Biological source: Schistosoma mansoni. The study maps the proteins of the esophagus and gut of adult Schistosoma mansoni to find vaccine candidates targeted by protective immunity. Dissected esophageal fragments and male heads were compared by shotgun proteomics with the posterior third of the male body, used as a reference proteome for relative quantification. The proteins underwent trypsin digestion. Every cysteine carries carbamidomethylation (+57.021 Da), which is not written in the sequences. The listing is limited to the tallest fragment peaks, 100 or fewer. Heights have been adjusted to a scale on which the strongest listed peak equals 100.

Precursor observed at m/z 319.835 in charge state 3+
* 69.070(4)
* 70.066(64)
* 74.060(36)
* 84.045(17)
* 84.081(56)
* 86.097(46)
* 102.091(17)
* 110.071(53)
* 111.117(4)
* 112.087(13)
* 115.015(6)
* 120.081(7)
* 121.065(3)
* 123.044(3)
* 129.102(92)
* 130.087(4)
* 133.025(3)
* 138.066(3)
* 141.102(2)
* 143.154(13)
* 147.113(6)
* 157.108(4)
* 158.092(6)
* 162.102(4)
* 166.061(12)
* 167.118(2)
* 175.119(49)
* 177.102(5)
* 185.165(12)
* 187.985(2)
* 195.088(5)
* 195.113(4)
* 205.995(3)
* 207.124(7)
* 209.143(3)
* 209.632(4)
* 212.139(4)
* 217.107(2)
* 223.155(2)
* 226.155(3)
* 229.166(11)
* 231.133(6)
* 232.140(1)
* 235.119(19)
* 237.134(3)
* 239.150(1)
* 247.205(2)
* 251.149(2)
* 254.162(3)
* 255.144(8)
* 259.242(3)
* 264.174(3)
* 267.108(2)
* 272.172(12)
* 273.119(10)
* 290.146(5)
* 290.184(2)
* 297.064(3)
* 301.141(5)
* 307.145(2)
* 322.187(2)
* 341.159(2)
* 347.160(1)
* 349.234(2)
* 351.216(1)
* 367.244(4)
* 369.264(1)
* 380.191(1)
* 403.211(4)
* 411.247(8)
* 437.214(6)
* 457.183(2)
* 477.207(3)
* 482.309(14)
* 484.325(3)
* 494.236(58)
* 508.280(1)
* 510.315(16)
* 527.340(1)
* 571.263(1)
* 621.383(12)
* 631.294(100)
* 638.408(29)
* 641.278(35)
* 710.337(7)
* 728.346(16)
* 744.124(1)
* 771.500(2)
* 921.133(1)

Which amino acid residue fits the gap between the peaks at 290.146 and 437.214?
The gap amounts to 147.068; the matching residue is phenylalanine (F) at residue mass 147.068.

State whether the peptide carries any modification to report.
Modifications to report: none.

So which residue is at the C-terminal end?
Arginine [R].

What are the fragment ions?
* 70.066 = imm(P)
* 74.060 = a1
* 84.081 = imm(K-NH3)
* 110.071 = imm(H)
* 112.087 = imm(R-NH3)
* 120.081 = imm(F)
* 157.108 = y1-H2O
* 158.092 = y1-NH3
* 175.119 = y1
* 195.088 = HG internal
* 207.124 = PH-CO internal
* 212.139 = b2-H2O
* 226.155 = KP internal
* 235.119 = PH internal
* 273.119 = y2-NH3
* 290.146 = y2
* 307.145 = y5-H2O(2+)
* 437.214 = y3
* 457.183 = HGFD internal
* 477.207 = y4-NH3
* 494.236 = y4
* 631.294 = y5
* 710.337 = y6-H2O
* 728.346 = y6

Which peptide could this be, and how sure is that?
TKPHGFDR
ID confidence: 0.99